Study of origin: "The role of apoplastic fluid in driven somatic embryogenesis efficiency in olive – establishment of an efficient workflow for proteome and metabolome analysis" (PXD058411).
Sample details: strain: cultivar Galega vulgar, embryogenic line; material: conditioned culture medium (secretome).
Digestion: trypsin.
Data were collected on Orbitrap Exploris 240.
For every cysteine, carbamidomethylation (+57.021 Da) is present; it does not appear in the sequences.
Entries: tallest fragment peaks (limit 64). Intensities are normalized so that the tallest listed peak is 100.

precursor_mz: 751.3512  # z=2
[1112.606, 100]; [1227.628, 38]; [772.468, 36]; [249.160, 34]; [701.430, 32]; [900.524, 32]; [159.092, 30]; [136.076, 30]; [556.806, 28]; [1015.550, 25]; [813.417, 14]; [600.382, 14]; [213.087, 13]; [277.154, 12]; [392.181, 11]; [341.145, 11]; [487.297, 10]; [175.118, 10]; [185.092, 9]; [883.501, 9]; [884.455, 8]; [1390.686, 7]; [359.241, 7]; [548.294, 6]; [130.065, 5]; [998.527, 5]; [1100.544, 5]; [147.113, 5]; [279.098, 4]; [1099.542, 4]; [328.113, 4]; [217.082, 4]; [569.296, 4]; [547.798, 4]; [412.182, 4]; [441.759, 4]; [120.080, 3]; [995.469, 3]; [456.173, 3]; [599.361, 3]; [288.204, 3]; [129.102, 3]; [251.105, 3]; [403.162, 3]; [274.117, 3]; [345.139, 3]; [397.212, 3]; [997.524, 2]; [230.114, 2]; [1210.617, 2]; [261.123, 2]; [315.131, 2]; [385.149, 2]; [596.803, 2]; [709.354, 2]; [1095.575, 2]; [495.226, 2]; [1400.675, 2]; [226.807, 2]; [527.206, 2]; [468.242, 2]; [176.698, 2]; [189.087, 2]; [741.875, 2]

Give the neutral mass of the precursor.
1500.688 Da, which is the difference m/z − 1.00728 multiplied by 2.

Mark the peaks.
imm. F: 120.080
y1-H2O+: 129.102
imm. Y: 136.076
y1+: 147.113
imm. W: 159.092
a2+: 189.087
b2+: 217.082
b3-H2O+: 385.149
y3+: 397.212
b3+: 403.162
y4+: 468.242
y5+: 569.296
y7+: 813.417
y8+: 884.455
y9-NH3+: 995.469
y10+: 1099.542
y10+ isotope: 1100.544
y12+: 1400.675

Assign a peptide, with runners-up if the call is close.
TDWSQAPFTASYK (prob. 99%)